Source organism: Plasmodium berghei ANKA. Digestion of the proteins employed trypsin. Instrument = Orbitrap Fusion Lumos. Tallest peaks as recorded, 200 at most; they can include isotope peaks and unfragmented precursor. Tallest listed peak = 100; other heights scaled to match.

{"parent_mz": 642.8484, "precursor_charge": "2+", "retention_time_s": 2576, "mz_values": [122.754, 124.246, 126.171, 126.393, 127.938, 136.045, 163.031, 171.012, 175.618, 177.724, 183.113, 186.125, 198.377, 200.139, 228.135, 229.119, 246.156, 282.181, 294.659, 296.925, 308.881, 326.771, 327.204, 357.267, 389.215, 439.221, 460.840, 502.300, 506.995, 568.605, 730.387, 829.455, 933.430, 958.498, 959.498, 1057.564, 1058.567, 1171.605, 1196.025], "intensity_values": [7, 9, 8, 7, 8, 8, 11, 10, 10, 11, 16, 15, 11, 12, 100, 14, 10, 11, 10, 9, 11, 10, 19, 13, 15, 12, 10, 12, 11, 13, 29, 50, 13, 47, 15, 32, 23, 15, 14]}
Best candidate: INVEVNNLNQK, 0.99
PTMs: none
Theoretical neutral mass: 1283.6834 Da
Precursor error: -0.9 ppm
Precursor neutral mass: 1283.682 Da
Peak identities: 200.139 [a_2] | 228.135 [b_2] | 229.119 [int VE] | 327.204 [b_3] | 389.215 [y_3] | 439.221 [b_4-17] | 502.300 [y_4] | 730.387 [y_6] | 829.455 [y_7] | 958.498 [y_8] | 959.498 [y_8+i] | 1057.564 [y_9] | 1058.567 [y_9+i] | 1171.605 [y_10]